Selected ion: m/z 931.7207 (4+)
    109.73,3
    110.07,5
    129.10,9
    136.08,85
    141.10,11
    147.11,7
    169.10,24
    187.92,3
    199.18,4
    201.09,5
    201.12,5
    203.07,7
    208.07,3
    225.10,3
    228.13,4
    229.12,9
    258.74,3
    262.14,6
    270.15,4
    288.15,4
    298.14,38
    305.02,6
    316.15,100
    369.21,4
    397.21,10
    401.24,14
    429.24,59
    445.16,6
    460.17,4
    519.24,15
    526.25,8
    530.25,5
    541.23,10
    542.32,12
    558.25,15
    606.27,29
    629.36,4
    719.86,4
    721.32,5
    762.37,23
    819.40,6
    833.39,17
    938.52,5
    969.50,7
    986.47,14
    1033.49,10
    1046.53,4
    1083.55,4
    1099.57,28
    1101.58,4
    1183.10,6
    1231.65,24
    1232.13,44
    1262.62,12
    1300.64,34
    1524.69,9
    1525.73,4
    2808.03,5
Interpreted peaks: 147.11 y1 +K; 262.14 y2 +D; 519.24 y5 +GAE; 606.27 y6 +S; 762.37 y8 +GV; 833.39 y9 +A; 1033.49 y11 +AE; 1300.64 y14 +PAV; 819.40 y17^2 +LSH; 1183.10 y24^2; 1231.65 y25^2 +P; 203.07 b2 +SD; 316.15 b3 +L; 429.24 b4 +I; 542.32 b5 +I; 629.36 b6 +S; 986.47 b10; 1099.57 b11 +I; 1262.62 b12 +Y; 129.10 y1-H2O; 298.14 b3-H2O; 288.15 a3; 401.24 a4; 141.10 int(PA-CO); 169.10 int(PA); 201.09 int(AE); 201.12 int(IS); 225.10 int(SH); 228.13 int(NI); 229.12 int(DL); 397.21 int(PAEV); 110.07 imm H; 136.08 imm Y
Peptide: SDLIISGGENIYPAEVESVLLSHPAVAEAGVSGAEDK, almost certain, 99%
Calculated mass: 3722.8527 Da | Share of listed intensity explained: 79% | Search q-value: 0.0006 | Species: Bacillus subtilis | Stretches of unproven order: S1-D2, G7-N10, A14-L20, L21-H23, P24-V26, A27-E28, G30-V31, G33-E35

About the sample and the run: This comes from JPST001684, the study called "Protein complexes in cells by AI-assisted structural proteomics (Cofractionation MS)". Sample source (organism): Bacillus subtilis subsp. subtilis str. 168. Experimental condition: strain: 168. The sample was digested using trypsin. Source instrument: Q Exactive.